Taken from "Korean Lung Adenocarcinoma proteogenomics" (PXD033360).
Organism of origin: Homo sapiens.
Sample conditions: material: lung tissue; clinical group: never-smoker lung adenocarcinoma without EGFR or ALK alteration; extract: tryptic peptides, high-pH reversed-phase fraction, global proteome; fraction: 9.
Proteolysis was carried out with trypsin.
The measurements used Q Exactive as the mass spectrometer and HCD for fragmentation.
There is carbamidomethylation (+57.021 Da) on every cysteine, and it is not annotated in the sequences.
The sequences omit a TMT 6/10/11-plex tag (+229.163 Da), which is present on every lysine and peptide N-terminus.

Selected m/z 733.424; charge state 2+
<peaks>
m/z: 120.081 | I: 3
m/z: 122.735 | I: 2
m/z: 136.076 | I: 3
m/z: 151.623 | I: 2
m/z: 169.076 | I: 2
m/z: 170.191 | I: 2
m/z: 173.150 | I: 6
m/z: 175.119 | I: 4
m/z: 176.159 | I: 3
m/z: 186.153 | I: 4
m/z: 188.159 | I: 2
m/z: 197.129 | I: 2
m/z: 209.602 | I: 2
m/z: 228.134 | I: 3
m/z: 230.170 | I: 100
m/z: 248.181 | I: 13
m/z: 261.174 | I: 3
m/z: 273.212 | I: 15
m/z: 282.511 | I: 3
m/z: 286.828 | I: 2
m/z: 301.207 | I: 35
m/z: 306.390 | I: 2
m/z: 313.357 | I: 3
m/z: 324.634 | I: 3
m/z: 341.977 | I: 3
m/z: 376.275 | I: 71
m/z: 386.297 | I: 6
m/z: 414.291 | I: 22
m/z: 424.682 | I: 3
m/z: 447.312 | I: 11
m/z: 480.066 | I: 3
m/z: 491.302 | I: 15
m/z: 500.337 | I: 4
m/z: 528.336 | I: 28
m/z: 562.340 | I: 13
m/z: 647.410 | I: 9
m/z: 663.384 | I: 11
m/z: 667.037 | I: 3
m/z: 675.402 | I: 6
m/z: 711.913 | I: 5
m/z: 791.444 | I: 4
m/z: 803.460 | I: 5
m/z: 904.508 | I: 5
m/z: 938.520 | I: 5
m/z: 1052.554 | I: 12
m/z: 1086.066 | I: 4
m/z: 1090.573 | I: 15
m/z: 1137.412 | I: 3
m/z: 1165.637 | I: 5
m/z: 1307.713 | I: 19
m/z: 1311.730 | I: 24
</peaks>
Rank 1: ALNFQTADK (0.99)
Elemental formula: C60[13C]8H110N14[15N]2O19
Monoisotopic mass: 1464.8342 Da
Intensity explained: 74%
From protein: 1-phosphatidylinositol 4,5-bisphosphate phosphodiesterase gamma-2 (PLCG2, P16885)
Taxon: Homo sapiens
Observed mass: 1464.833 Da
Residues the ladder does not order: none
Peak annotations:
230.170	whole tag
376.275	y1
301.207	b1
528.336	b3
414.291	b2
1090.573	b8
491.302	y2
273.212	a1
562.340	y3
1052.554	y7
663.384	y4
647.410	a4
675.402	b4
386.297	a2
803.460	b5
904.508	b6
1165.637	y8
938.520	y6
500.337	a3
791.444	y5
228.134	internal LN
120.081	Imm-F